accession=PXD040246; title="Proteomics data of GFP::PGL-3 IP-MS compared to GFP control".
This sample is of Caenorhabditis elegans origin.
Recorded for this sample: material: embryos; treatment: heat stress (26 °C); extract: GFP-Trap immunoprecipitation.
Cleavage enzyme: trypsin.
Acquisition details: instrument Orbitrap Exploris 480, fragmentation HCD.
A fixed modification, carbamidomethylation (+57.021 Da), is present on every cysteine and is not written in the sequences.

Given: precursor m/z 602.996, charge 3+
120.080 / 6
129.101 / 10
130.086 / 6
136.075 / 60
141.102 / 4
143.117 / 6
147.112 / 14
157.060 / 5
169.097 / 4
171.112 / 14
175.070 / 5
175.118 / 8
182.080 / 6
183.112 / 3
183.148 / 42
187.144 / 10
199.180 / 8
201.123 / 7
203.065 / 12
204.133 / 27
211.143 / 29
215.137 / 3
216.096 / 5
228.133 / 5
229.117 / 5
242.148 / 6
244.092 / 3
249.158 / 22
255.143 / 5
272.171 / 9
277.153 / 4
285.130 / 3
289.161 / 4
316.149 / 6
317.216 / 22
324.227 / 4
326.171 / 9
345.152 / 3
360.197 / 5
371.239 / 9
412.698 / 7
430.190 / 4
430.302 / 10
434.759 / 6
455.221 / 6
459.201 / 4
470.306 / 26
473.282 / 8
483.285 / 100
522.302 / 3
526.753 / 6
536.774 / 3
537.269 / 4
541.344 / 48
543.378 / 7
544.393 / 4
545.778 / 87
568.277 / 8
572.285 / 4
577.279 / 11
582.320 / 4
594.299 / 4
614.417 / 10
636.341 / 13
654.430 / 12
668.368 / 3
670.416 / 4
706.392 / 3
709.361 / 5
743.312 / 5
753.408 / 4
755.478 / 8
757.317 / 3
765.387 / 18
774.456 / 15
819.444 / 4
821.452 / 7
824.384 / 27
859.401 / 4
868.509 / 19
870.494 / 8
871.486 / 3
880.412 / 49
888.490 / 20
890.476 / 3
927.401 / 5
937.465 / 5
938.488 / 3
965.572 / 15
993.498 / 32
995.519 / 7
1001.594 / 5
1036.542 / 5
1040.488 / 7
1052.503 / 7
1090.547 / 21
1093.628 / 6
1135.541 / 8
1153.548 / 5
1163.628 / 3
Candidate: LGVHSSGADIDTLAVVPR (confidence 99%)
Elemental formula: C78H131N23O26
Source protein: Poly(A) polymerase (pap-1, Q9U2P3)
Residues: 96-113
Order not shown by the fragments: L1-G2, V3-A8
Ions assigned: a2 at 143.117, b2 at 171.112, y1 at 175.118, SGA internal at 216.096, GAD internal at 244.092, y2-NH3 at 255.143, y2 at 272.171, y3 at 371.239, b9++ at 412.698, y4 at 470.306, y9-H2O++ at 483.285, b11++ at 526.753, y5 at 541.344, b12-H2O++ at 568.277, b12++ at 577.279, y6 at 654.430, b8 at 709.361, y7 at 755.478, b9 at 824.384, y8 at 870.494, b10 at 937.465, y9-H2O at 965.572, b11 at 1052.503, b12-H2O at 1135.541, b12 at 1153.548